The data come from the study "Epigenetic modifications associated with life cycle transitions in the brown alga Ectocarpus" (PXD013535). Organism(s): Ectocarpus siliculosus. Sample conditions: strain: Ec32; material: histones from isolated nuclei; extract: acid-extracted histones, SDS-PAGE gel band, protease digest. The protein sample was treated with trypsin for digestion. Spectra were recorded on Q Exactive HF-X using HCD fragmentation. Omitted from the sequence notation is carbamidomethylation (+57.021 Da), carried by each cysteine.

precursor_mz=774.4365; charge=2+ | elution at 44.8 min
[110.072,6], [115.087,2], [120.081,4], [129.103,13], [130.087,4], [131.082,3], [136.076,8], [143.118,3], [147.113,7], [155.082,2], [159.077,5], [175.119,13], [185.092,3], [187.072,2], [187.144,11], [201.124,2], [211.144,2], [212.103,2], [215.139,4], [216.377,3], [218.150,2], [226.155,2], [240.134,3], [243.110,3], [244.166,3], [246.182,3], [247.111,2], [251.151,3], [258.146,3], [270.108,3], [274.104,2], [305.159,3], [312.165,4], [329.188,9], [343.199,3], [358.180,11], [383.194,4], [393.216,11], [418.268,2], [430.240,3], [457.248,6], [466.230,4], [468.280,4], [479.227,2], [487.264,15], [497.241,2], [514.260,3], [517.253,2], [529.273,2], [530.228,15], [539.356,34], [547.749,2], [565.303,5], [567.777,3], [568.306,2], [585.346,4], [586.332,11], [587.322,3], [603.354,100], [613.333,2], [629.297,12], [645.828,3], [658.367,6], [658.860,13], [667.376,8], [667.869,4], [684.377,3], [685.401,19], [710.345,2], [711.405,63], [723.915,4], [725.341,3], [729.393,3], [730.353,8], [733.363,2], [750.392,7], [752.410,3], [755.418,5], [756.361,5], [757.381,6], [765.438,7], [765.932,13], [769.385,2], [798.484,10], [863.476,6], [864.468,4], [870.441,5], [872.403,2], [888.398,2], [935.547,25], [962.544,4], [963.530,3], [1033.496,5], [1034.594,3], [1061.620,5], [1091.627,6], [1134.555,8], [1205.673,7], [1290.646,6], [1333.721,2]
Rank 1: TLQNGVHIVVGTPGR
Certainty: secure, 99%
Other candidates: nothing close
Modified residues: none
Formula: C67H114N22O20
Theoretical neutral mass: 1546.8580 Da
Error: +0.3 ppm
Intensity explained: 35%
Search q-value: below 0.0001
Precursor neutral mass: 1546.858 Da
Residues whose order the peaks leave open: none
Marked peaks: 175.119 (y1), 329.188 (y3), 430.240 (y4), 487.264 (y5), 586.332 (y6), 685.401 (y7), 798.484 (y8), 935.547 (y9), 468.280 (y9^2), 1034.594 (y10), 1091.627 (y11), 1205.673 (y12), 1333.721 (y13), 667.376 (y13^2), 723.915 (y14^2), 215.139 (b2), 343.199 (b3), 457.248 (b4), 514.260 (b5), 613.333 (b6), 750.392 (b7), 863.476 (b8), 962.544 (b9), 1061.620 (b10), 658.860 (b13^2), 312.165 (y3-NH3), 658.367 (y13-H2O^2), 497.241 (b5-NH3), 733.363 (b7-NH3), 187.144 (a2), 765.438 (parent-H2O^2), 765.932 (parent-NH3^2), 240.134 (internal-VGT-H2O), 258.146 (internal-VGT), 110.072 (imm H)
Further peaks fit a co-eluting peptide: KYSQGNVSAVGVTYDGHTALTR/3 at m/z 775.39, with 755.418 (y7), 870.441 (y8), 1134.555 (y10), 1290.646 (y12)